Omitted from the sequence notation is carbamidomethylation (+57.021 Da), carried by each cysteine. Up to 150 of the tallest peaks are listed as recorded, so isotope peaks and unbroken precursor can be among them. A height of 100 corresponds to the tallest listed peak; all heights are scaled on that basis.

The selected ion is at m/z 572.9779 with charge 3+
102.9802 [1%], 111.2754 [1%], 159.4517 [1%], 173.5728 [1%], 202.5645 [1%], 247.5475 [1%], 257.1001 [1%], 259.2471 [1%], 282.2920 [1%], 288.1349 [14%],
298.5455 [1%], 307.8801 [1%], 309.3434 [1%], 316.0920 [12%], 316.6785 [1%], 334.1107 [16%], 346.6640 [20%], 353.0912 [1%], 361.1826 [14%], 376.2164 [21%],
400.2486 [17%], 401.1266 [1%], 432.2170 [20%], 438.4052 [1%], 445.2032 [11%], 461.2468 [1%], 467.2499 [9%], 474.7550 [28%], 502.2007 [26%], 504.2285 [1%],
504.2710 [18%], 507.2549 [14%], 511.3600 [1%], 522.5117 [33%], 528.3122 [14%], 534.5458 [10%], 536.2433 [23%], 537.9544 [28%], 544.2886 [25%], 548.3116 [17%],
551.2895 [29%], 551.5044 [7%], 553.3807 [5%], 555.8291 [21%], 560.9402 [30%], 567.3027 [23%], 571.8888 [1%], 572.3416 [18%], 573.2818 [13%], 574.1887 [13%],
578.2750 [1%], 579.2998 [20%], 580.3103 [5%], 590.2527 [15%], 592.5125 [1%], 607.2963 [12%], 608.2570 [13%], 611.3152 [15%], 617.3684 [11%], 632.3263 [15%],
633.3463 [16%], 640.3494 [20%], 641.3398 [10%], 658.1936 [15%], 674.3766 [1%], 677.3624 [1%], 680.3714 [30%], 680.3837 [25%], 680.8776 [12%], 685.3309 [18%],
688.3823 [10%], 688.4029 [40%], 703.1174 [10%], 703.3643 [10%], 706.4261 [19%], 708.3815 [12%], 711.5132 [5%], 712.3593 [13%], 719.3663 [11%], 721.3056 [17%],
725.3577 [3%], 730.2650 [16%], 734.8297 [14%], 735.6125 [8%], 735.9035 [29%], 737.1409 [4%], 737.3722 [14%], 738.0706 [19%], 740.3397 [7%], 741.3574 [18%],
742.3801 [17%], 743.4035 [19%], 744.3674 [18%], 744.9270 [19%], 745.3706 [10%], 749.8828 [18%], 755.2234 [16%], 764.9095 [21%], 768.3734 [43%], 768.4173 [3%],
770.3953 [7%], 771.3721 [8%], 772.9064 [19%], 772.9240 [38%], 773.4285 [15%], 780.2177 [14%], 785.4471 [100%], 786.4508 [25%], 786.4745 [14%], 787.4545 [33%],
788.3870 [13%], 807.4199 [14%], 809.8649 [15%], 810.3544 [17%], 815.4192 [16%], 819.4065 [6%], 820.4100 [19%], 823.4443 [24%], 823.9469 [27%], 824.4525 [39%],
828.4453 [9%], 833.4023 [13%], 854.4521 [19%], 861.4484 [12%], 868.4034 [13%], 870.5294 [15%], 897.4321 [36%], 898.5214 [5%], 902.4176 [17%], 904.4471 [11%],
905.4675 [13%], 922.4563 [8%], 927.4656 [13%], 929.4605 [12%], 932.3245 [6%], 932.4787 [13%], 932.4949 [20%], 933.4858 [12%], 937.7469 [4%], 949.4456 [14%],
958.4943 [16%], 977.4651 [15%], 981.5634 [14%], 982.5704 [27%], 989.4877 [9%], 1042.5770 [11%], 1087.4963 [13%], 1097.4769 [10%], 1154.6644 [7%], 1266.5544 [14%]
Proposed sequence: ATGQSYKPVPAIQTQK (prob. 0.99)
Mods: none | Calculated mass: 1715.9206 Da | Precursor mass error: -5.1 ppm | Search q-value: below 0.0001 | Source protein: Calcium-dependent secretion activator 2 (CADPS2, Q86UW7) | Protein's organism: Homo sapiens | Neutral mass: 1715.912 Da
Explained peaks: 376.2164 [y3] | 445.2032 [b5] | 504.2710 [y4] | 507.2549 [int(QSYK)] | 567.3027 [precursor-NH3+++] | 590.2527 [b6-H2O] | 608.2570 [b6] | 617.3684 [y5] | 680.3837 [y12++] | 688.4029 [y6] | 735.9035 [y13-NH3++] | 768.4173 [y7-NH3] | 772.9240 [y14++] | 773.4285 [y14++ isotope] | 785.4471 [y7] | 786.4508 [y7 isotope] | 815.4192 [b8-H2O] | 823.4443 [y15++] | 823.9469 [y15++ isotope] | 824.4525 [y15++ 2nd isotope] | 833.4023 [b8] | 932.4787 [b9] | 933.4858 [b9 isotope] | 981.5634 [y9]

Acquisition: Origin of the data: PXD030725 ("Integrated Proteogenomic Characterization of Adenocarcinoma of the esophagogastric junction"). The sample was sourced from Homo sapiens. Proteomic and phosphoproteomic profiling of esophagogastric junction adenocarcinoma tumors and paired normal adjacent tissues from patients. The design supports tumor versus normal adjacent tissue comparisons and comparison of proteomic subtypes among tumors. Sample conditions: material: esophagogastric junction tissue. Digestion protease: trypsin. Mass spectrometer: autoflex.